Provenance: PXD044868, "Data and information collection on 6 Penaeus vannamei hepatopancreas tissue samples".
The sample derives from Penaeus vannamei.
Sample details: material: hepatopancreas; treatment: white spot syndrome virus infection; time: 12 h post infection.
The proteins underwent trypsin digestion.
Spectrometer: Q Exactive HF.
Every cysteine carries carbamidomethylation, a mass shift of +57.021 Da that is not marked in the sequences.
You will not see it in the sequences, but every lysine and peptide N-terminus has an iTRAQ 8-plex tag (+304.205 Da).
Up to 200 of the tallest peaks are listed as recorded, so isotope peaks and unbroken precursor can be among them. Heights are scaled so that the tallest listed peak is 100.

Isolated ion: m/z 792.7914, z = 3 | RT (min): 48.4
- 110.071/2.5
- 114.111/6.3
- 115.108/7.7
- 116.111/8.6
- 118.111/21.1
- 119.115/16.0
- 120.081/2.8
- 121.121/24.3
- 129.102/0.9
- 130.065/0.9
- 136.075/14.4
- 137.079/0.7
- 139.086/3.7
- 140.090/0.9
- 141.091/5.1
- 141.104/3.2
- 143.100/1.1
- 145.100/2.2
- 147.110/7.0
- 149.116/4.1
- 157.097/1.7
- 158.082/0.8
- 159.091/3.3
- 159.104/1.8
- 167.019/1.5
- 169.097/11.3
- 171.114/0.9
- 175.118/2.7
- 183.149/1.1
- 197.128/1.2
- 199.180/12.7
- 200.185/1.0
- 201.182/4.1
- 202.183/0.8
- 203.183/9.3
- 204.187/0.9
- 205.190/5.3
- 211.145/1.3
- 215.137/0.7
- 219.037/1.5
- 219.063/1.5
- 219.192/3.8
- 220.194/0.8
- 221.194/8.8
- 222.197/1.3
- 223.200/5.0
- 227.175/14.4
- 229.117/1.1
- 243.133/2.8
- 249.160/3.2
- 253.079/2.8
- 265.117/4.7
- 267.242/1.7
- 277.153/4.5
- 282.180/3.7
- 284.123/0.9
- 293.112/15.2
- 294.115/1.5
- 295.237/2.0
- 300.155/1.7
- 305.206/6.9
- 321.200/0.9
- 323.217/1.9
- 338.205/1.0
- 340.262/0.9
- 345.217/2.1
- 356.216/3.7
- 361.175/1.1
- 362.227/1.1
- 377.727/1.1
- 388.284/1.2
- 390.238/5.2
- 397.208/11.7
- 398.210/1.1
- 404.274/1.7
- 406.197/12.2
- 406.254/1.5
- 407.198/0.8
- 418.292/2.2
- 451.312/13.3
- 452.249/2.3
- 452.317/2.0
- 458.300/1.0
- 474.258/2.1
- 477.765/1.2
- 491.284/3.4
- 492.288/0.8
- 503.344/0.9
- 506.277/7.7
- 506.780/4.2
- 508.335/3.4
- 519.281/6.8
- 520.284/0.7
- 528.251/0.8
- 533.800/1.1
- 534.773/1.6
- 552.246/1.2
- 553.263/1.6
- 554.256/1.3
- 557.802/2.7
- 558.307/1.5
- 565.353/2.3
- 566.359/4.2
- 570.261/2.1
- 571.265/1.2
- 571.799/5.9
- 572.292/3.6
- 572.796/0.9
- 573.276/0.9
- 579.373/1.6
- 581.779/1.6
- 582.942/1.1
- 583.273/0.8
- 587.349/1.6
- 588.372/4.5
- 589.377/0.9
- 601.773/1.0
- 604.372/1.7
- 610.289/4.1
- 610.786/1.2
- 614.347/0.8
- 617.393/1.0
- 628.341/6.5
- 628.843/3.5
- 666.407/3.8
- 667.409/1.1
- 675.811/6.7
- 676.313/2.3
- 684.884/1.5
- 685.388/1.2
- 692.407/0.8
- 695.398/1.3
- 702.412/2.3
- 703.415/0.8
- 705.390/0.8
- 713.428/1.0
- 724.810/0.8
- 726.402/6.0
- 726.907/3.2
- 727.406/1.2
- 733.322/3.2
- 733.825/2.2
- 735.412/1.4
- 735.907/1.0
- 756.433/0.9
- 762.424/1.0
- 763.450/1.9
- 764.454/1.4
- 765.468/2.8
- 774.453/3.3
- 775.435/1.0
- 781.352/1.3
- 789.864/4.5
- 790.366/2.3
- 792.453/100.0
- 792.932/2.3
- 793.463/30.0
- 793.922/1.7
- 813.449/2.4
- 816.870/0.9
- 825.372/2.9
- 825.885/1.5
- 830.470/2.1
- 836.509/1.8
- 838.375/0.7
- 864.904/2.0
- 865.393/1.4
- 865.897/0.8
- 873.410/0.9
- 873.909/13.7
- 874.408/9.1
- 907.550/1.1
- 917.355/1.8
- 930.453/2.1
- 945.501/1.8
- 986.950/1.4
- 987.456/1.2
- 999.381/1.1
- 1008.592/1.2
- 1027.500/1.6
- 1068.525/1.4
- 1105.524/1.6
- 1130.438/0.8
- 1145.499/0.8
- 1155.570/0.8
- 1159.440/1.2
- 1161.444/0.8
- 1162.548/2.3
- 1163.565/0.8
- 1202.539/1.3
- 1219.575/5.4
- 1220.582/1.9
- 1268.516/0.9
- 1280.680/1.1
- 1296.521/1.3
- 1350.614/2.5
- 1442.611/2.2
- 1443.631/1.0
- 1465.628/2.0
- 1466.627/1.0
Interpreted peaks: imm H 110.071 | tag reporter 114.111 | tag reporter 115.108 | tag reporter 116.111 | tag reporter 118.111 | tag reporter 119.115 | tag reporter 121.121 | b(4)^2 377.727 | y(1) 451.312 | y(1) iso1 452.317 | b(6)^2 477.765 | b(7)^2 506.277 | b(7)^2 iso1 506.780 | y(2) 508.335 | b(8)^2 571.799 | y(3) 579.373 | b(3) 617.393 | b(9)^2 628.341 | b(9)^2 iso1 628.843 | y(4) 666.407 | y(4) iso1 667.409 | b(10)^2 684.884 | b(10)^2 iso1 685.388 | b(11)-H2O^2 726.402 | b(11)-H2O^2 iso1 726.907 | b(11)-H2O^2 iso2 727.406 | b(11)^2 735.412 | b(11)^2 iso1 735.907 | y(5) 765.468 | y(6) 836.509 | y(7) 907.550 | y(8) 1008.592
Putative peptide: QALHAEGMLLTAAVSAGK
Certainty: strong, 90%
PTMs: only the fixed ones | Mass error: +2.8 ppm | Backbone bonds with an ion: 14 of 17 | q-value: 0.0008 | Specificity: one end was not made by the enzyme